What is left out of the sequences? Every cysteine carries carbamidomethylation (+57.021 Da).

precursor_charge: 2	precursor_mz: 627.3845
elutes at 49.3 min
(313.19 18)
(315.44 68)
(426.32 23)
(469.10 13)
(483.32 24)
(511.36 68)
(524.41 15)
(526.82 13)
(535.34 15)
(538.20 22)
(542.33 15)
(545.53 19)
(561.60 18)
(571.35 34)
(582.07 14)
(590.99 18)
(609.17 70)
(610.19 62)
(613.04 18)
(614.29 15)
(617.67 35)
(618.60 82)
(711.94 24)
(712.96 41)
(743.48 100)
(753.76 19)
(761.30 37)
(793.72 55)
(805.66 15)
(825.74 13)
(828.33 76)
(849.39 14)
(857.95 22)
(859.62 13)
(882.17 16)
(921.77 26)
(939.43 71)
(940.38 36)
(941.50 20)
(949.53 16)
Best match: LAQLGFLPVPAK
Confidence: 99%
Mods: none; Molecular formula: C61H100N14O14; Monoisotopic mass: 1252.7543 Da; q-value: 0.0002; Precursor neutral mass: 1252.754 Da
Annotation:
- y3+, 315.44
- y5+, 511.36
- y8+, 828.33
- y10++, 535.34
- b3+, 313.19
- b4+, 426.32
- b5+, 483.32
- b7+, 743.48
- b9+, 939.43
- precursor-H2O++, 618.60
- b9+ 13C, 940.38

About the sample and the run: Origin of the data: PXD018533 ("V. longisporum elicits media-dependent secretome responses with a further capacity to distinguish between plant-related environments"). Source organism: Verticillium longisporum. Sample conditions: strain: Vl43; material: culture supernatant (exoproteome); medium: simulated xylem medium; time: 4 days in test medium after 4 days pre-culture. Proteolysis was carried out with trypsin. Spectra from LTQ Orbitrap Velos, fragmentation method CID. Low-resolution MS/MS; allow 0.5 m/z on fragment masses.